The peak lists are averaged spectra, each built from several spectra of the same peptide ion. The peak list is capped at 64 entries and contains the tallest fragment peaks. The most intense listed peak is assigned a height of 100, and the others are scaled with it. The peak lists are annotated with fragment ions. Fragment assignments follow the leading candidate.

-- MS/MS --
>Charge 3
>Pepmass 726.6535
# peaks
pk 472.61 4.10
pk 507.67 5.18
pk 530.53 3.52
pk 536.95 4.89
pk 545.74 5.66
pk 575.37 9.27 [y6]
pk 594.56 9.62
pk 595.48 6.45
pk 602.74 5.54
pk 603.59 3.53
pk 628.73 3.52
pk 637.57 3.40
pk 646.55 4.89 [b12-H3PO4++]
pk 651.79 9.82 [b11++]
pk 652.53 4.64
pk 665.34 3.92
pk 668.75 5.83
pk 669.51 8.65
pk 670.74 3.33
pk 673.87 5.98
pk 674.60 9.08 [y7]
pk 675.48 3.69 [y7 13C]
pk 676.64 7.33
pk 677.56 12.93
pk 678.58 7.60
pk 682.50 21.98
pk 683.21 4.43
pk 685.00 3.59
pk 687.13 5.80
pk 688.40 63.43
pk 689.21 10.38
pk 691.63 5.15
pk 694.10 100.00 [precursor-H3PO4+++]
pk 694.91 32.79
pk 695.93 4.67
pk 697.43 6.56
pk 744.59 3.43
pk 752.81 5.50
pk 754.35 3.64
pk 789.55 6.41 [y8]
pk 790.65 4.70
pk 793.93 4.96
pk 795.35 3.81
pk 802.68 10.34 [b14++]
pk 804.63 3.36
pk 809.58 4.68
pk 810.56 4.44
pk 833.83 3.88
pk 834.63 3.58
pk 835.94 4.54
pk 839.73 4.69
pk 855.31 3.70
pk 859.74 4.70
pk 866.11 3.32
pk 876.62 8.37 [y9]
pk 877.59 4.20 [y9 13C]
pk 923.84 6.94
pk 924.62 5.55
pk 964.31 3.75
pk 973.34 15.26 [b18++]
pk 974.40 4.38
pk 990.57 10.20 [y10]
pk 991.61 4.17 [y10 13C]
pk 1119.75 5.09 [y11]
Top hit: GRKASNDS(+79.97)YENSDVNGAVSK
Chance of being right: 55%
Alternative assignments: GRKAS(+79.97)NDSYENSDVNGAVSK (40%)
Too few site-determining ions to place the modification firmly.

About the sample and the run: The sample is from Plasmodium falciparum. Fragmentation: CID. MS2 resolution: low (0.5 m/z tolerance).